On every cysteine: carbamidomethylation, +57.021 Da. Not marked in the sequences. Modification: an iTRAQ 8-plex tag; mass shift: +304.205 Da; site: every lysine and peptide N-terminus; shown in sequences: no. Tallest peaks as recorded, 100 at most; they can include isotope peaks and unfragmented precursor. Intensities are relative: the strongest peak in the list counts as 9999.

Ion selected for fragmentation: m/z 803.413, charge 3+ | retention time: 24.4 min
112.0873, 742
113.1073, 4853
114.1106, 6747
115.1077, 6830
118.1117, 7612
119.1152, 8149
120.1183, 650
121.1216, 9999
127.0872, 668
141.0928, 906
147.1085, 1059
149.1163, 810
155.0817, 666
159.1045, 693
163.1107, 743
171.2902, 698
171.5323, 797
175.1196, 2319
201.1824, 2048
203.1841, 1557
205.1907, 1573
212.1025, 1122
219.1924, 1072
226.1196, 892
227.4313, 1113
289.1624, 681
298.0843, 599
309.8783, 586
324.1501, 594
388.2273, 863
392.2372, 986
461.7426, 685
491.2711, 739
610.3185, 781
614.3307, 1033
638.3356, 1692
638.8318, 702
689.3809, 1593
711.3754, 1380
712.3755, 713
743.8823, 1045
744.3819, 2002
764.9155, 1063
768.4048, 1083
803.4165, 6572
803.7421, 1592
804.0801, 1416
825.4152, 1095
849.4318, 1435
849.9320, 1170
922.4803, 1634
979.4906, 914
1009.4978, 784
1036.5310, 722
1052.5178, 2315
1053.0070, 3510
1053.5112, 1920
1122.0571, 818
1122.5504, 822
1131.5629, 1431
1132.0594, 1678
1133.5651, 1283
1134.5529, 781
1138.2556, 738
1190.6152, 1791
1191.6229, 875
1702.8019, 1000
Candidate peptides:
1. SSARPQTGEGPGGPGGPPEVNR [almost certain, 99%]
Modifications: only the fixed ones; Elemental formula: C93[13C]7H162N33[15N]O35; Share of listed intensity explained: 67%; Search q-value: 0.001; Residues whose order the peaks leave open: S2-R4, P5-E9, P18-E19
Marked peaks:
m/z 112.0873: imm. R-NH3
m/z 113.1073: reporter ion
m/z 114.1106: reporter ion
m/z 115.1077: reporter ion
m/z 118.1117: reporter ion
m/z 119.1152: reporter ion
m/z 120.1183: reporter ion
m/z 121.1216: reporter ion
m/z 175.1196: y1+
m/z 212.1025: int GPG
m/z 289.1624: y2+
m/z 388.2273: y3+
m/z 392.2372: b1+
m/z 461.7426: y9++
m/z 614.3307: y5+
m/z 638.3356: b10++
m/z 638.8318: b10++ 13C
m/z 689.3809: b4-NH3+
m/z 711.3754: y6+
m/z 712.3755: y6+ 13C
m/z 743.8823: b13++
m/z 768.4048: y7+
m/z 803.4165: precursor+++
m/z 825.4152: y8+
m/z 849.4318: b16++
m/z 849.9320: b16++ 13C
m/z 922.4803: y9+
m/z 979.4906: y10+
m/z 1036.5310: y11+
m/z 1133.5651: y12+
m/z 1190.6152: y13+
m/z 1191.6229: y13+ 13C
m/z 1702.8019: y18+

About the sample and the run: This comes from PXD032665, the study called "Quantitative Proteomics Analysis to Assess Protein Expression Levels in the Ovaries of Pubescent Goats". Organism(s): Capra hircus. The sample: strain: Anhui white goat; material: ovary; itraq mix: prepubertal and pubertal ovaries. Digested with trypsin. These spectra were measured on Q Exactive HF.